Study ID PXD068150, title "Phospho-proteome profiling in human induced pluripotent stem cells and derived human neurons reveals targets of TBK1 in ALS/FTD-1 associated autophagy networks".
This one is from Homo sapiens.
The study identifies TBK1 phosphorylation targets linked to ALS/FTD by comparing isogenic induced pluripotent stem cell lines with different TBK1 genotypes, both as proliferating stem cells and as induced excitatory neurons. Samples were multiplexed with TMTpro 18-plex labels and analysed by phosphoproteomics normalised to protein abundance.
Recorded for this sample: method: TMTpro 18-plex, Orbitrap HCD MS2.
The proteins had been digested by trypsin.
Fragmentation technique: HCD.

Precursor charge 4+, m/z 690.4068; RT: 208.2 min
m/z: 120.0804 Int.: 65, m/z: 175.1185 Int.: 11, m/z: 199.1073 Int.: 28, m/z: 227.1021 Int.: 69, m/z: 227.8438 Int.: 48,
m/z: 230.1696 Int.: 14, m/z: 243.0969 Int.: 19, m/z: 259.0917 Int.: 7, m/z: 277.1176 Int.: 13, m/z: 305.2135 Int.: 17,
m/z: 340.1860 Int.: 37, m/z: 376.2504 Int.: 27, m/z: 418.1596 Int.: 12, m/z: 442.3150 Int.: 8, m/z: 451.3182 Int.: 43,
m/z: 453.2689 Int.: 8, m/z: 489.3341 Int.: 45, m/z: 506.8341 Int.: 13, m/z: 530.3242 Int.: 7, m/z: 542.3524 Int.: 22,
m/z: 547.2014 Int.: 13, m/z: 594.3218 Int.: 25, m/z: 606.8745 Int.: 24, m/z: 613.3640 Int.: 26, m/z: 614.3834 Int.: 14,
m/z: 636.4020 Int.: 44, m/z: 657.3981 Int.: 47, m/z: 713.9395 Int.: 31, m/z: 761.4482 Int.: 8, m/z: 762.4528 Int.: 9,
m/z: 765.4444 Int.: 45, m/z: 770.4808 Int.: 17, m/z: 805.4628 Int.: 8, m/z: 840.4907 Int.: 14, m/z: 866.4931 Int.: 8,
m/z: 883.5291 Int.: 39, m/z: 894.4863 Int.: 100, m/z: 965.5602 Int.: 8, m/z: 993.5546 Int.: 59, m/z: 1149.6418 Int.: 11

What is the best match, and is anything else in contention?
[+304.2071]-ALFEEVPELLTEAEK[+304.2071]K[+304.2071] (confidence 0.99)

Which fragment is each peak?
120.08 (imm. F), 199.11 (int. PE-CO), 227.10 (int. PE), 259.09 (int. EE), 277.12 (int. FE), 305.21 (whole tag), 340.19 (int. PEL), 376.25 (b1), 442.32 (y2^2+), 451.32 (y1), 453.27 (int. PELL), 489.33 (b2), 506.83 (y3^2+), 542.35 (y4^2+), 606.87 (y5^2+), 636.40 (b3), 657.40 (y6^2+), 713.94 (y7^2+), 765.44 (b4), 770.48 (y8^2+), 866.49 (a5), 883.53 (y10^2+), 894.49 (b5), 965.56 (a6), 993.55 (b6)

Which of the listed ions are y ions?
y1, y2, y3, y4, y5, y6, y7, y8 and y10.

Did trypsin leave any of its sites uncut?
Yes, 1; the enzyme did not cut after K15.